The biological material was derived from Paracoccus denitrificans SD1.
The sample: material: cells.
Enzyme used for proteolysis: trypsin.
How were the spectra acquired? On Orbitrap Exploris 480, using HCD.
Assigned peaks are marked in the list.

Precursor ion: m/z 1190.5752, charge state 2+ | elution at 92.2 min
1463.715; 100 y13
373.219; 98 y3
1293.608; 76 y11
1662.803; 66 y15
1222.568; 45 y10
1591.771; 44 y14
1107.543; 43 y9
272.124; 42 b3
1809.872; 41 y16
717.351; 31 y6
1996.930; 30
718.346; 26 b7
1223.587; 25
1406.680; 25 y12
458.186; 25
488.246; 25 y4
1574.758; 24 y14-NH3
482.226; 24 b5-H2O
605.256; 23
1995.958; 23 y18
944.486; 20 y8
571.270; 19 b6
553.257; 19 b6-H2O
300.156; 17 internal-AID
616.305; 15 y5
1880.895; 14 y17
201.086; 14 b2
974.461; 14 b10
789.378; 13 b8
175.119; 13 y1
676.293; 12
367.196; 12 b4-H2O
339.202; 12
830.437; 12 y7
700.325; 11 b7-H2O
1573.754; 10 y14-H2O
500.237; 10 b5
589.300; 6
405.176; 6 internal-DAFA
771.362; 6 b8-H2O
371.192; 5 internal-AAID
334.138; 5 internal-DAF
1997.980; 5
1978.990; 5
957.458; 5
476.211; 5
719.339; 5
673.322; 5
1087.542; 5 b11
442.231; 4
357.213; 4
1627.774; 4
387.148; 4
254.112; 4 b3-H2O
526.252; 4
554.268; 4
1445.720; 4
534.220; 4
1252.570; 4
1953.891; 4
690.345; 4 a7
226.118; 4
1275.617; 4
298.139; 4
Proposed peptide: EAAIDAFAQGLADYNLTQDPTR [0.99]
Modified residues: none
Elemental formula: C103H158N28O37
Backbone bonds with an ion: 19 of 21
Protein match: Valine--tRNA ligase (valS, A1B4H8)
Protein positions: 575-596
Neutral mass: 2379.136 Da